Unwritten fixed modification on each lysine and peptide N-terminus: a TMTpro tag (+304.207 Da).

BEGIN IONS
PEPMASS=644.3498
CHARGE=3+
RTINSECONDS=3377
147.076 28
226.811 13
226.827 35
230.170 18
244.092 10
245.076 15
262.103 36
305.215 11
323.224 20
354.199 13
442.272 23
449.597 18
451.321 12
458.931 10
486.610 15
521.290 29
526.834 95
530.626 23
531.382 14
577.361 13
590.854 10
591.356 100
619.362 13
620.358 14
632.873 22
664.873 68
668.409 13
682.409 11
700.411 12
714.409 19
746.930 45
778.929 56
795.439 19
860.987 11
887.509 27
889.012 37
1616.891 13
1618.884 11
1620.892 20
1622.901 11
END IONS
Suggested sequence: TDVKEM[Oxidation]VELDQ (confident, 99%)
Mods: oxidation on M6 | Formula: C70[13C]14H141N15[15N]4O29S | Monoisotopic mass: 1930.0214 Da | Cleavages seen: 9 of 10 | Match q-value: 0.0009 | Measured neutral mass: 1930.028 Da | Residues whose order the peaks leave open: T1-D2
Ions assigned: 147.076: y1+ | 262.103: y2+ | 521.290: b2+ | 620.358: b3+ | 526.834: b4++ | 591.356: b5++ | 664.873: b6++ | 714.409: b7++ | 778.929: b8++ | 244.092: y2-H2O+ | 245.076: y2-NH3+ | 305.215: intact tag

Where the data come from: Proteolysis was carried out with trypsin. Mass spectrometer used: Orbitrap Fusion Lumos.